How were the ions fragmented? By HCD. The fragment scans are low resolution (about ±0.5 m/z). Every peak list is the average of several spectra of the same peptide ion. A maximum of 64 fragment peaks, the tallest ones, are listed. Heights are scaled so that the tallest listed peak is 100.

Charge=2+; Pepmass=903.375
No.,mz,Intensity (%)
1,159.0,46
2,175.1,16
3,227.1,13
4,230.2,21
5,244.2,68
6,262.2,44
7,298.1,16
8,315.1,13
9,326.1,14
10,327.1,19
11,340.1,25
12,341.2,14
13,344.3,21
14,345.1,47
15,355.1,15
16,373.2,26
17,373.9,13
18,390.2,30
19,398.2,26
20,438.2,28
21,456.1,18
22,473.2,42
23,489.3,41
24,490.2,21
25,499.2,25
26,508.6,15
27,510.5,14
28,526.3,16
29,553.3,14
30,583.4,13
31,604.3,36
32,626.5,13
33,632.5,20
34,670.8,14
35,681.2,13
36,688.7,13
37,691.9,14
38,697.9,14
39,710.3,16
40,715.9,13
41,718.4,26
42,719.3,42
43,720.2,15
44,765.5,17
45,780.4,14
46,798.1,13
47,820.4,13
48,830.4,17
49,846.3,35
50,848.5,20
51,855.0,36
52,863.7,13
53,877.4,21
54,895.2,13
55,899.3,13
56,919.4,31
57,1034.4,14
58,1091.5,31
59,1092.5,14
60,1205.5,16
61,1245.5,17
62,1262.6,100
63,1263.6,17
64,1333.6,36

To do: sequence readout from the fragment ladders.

Taking the precursor at m/z 903.375 with its charge of 2+, we get a neutral mass of 1804.735 Da.

Here is the y series, read from the C-terminus and starting from water plus a proton (19.018):
y2 262.2: +243.2 = a gap that fits D + K/Q, or E + N, or G + W, or R + S (order open)
y3 390.2: +128.0 = K/Q
y4 489.3: +99.1 = V
y5 604.3: +115.0 = D
y6 719.3: +115.0 = D
y7 848.5: +129.2 = E
y8 919.4: +70.9 = A
y9 1034.4: +115.0 = D
y10 1091.5: +57.1 = G
y11 1205.5: +114.0 = N
y12 1262.6: +57.1 = G
y13 1333.6: +71.0 = A
Step from the final y ion to the whole peptide (MH+): 472.1 = a stretch of undetermined residues

We read the b series from the N-terminus, starting from a proton (1.007):
b2 159.0: +158.0 = a gap that fits A + S, or G + T (order open)
b3 230.2: +71.2 = A
b4 345.1: +114.9 = D
b5 473.2: +128.1 = K/Q

So far the sequence reads {158.0}AD(K/Q)AGNGDAEDDV(K/Q){243.2}, with masses in place of the unread parts.

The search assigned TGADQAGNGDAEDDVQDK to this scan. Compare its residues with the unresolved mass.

158.0 = TG (calculated 158.069)
243.2 = DK (calculated 243.122)
Peptide mass: 1804.735 Da (calculated).

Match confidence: 99%
Fragment ions: y(12)+ = 1262.6, b(4)+ = 345.1, b(2)+ = 159.0, y(2)+ = 262.2, b(5)+ = 473.2, y(6)+ = 719.3, y(4)+ = 489.3, y(13)+ = 1333.6, y(5)+ = 604.3, y(8)+ = 919.4, y(10)+ = 1091.5, y(3)+ = 390.2, y(3)-NH3+ = 373.2, b(3)+ = 230.2, y(7)+ = 848.5, b(4)-H2O+ = 327.1, b(5)-NH3+ = 456.1, y(12)+ M+1 = 1263.6, y(12)-NH3+ = 1245.5, y(11)+ = 1205.5, b(6)-H2O+ = 526.3, y(6)+ M+1 = 720.2, y(9)+ = 1034.4, y(10)+ M+1 = 1092.5